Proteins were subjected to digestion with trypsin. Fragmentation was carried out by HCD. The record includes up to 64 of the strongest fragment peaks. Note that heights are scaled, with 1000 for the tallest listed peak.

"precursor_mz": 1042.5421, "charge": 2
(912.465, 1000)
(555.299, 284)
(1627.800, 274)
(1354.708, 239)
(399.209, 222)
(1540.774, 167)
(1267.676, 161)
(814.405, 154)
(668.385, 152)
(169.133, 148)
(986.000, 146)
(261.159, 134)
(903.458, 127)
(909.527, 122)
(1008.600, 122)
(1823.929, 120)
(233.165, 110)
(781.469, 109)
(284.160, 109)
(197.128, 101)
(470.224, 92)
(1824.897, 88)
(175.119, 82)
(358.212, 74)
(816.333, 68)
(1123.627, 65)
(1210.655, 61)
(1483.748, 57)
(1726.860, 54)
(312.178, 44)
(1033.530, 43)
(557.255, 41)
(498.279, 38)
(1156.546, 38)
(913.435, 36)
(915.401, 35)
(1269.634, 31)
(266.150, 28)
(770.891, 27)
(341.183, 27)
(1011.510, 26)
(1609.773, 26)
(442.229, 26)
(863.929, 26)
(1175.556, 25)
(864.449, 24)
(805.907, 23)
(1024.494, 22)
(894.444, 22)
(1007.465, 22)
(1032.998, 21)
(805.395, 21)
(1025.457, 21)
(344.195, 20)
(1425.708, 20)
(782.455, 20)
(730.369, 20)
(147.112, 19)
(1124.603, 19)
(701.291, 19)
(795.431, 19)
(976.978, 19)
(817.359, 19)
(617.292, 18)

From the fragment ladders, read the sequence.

Precursor m/z = 1042.5421, charge = 2+, neutral mass = 2083.070 Da.

The y ladder begins at 19.018 (water plus a proton) and is read from the C-terminus:
y1 175.119: +156.101 = R
y2 312.178: +137.059 = H
y3 399.209: +87.031 = S
y4 498.279: +99.070 = V
y5 555.299: +57.020 = G
y6 668.385: +113.086 = L/I
y7 781.469: +113.084 = L/I
y8 909.527: +128.058 = Q
y9 1008.600: +99.073 = V
y10 1123.627: +115.027 = D
y11 1210.655: +87.028 = S
y12 1267.676: +57.021 = G
y13 1354.708: +87.032 = S
y14 1483.748: +129.040 = E
y15 1540.774: +57.026 = G
y16 1627.800: +87.026 = S
y17 1726.860: +99.060 = V
y18 1823.929: +97.069 = P
Delta mass, final y ion to intact peptide (MH+): 260.15 = a gap, perhaps F + L/I

The b ladder begins at 1.007 (a proton) and is read from the N-terminus:
b2 261.159: +260.152 = a gap, perhaps F + L/I
b3 358.212: +97.053 = P
b(n) 1175.556: +817.344 = a gap of unknown composition

Together the steps give [gap 260.152]PVSGESGSDVQLLGVSHR, with each open stretch written as its mass. I and L are not distinguished.

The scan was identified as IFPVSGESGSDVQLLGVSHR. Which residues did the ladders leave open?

260.152: IF, 260.152 by calculation
The peptide's calculated mass is 2083.070 Da.

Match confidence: 0.99
Peaks accounted for: 912.465 is y18^2+ | 555.299 is y5 | 1627.800 is y16 | 1354.708 is y13 | 399.209 is y3 | 1540.774 is y15 | 1267.676 is y12 | 814.405 is y16^2+ | 668.385 is y6 | 169.133 is PV-CO internal | 986.000 is y19^2+ | 261.159 is b2 | 903.458 is y18-H2O^2+ | 909.527 is y8 | 1008.600 is y9 | 1823.929 is y18 | 233.165 is a2 | 781.469 is y7 | 284.160 is PVS internal | 197.128 is PV internal | 470.224 is PVSGE internal | 175.119 is y1 | 358.212 is b3 | 1123.627 is y10 | 1210.655 is y11 | 1483.748 is y14 | 1726.860 is y17 | 312.178 is y2 | 1033.530 is precursor-H2O^2+ | 557.255 is PVSGES internal | 498.279 is y4 | 266.150 is PVS-H2O internal | 770.891 is y15^2+ | 341.183 is PVSG internal | 1175.556 is b12 | 805.395 is y16-H2O^2+ | 344.195 is FPV internal